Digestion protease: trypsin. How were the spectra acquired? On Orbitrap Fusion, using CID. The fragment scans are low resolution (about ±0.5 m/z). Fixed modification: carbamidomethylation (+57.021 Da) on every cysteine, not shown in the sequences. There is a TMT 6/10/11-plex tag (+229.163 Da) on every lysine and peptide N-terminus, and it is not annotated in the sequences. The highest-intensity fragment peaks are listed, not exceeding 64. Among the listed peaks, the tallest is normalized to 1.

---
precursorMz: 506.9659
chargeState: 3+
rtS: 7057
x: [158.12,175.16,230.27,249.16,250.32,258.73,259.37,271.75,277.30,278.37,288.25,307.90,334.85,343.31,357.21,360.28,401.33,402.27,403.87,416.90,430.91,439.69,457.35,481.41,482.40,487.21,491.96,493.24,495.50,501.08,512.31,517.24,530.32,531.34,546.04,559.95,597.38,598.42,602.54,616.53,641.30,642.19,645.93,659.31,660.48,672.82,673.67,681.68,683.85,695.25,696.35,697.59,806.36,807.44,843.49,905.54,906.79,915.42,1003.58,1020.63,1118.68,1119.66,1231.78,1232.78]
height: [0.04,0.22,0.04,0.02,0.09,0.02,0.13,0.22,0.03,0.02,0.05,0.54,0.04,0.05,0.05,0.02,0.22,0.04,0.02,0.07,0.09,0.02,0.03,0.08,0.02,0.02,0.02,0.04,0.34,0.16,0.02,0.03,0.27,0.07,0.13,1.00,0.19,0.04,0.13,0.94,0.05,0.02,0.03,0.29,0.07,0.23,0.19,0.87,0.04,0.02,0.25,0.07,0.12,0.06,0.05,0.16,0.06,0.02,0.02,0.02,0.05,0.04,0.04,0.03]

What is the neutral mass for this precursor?
M = (m/z − 1.00728) × 3 = 1517.876 Da.

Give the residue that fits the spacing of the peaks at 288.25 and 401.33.
They sit 113.08 apart, and that matches leucine or isoleucine (L/I) (residue mass 113.08).

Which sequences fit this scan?
IRDVFEEIIR (confident, 99%)

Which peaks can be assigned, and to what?
b7^2+ = 559.95, b8^2+ = 616.53, b3^2+ = 307.90, b6^2+ = 495.50, y5 = 659.31, y4 = 530.32, b4-NH3 = 696.35, b9^2+ = 672.82, y3 = 401.33, y1 = 175.16, b3-NH3 = 597.38, prec-H2O^3+ = 501.08, y7 = 905.54, y6 = 806.36, b2^2+ = 250.32, b5^2+ = 430.91, b2-H2O = 481.41, y4 M+1 = 531.34, y5 M+1 = 660.48, y6 M+1 = 807.44, b7 = 1118.68, b4^2+ = 357.21, b1 = 343.31, y2 = 288.25, b5-NH3 = 843.49, b3-NH3 M+1 = 598.42, b8 = 1231.78, y3 M+1 = 402.27, y1-NH3 = 158.12, b7 M+1 = 1119.66, b8 M+1 = 1232.78, y8 = 1020.63, y6^2+ = 403.87

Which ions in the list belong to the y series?
y1, y2, y3, y4, y5, y6, y7 and y8.

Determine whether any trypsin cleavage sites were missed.
After R2; 1 in total.

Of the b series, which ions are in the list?
b1, b2, b3, b4, b5, b6, b7, b8 and b9.

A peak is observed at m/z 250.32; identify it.
m/z 250.32 represents b2^2+, namely the first 2 residues (IR), charge 2+.